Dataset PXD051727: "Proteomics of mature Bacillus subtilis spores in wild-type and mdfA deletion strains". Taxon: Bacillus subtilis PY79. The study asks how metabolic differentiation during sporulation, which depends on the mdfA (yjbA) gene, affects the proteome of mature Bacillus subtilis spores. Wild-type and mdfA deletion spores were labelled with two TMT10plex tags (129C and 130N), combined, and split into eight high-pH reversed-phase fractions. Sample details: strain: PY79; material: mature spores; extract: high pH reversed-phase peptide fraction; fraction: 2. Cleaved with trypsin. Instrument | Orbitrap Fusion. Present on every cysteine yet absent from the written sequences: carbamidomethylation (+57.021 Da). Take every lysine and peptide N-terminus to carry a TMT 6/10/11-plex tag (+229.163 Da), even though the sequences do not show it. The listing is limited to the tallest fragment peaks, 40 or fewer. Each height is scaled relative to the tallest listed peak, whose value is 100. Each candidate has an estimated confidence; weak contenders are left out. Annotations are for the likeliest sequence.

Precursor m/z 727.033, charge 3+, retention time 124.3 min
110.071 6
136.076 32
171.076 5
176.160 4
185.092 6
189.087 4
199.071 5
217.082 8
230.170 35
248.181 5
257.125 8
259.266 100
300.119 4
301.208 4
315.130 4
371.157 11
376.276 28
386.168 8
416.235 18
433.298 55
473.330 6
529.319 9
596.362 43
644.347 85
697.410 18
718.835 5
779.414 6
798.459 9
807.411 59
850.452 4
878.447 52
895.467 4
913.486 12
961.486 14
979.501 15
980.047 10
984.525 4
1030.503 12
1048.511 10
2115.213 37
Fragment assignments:
ion	m/z
imm Y	136.076
int. TS-H2O	171.076
int. TS	189.087
int. SE-H2O	199.071
int. SE	217.082
cleaved tag	230.170
b1+	301.208
y1+	376.276
b2+	416.235
y2+	433.298
b3+	529.319
y3+	596.362
b4+	644.347
y4+	697.410
a5+	779.414
y5+	798.459
b5+	807.411
a6+	850.452
b6+	878.447
y6-H2O+	895.467
y6+	913.486
b7-H2O+	961.486
b7+	979.501
y7+	984.525
b8-H2O+	1048.511
Suggested sequence: ADIDYATSEADTTYGK [almost certain, 99%]
Modified residues: only the fixed ones
Chemical formula: C89[13C]8H149N19[15N]2O35
Backbone bonds with an ion: 14 of 15
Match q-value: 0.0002
Protein match: Small ribosomal subunit protein uS3 (rpsC, P21465)
Residues: 179-194
Precursor neutral mass: 2178.077 Da
Order not shown by the fragments: S8-E9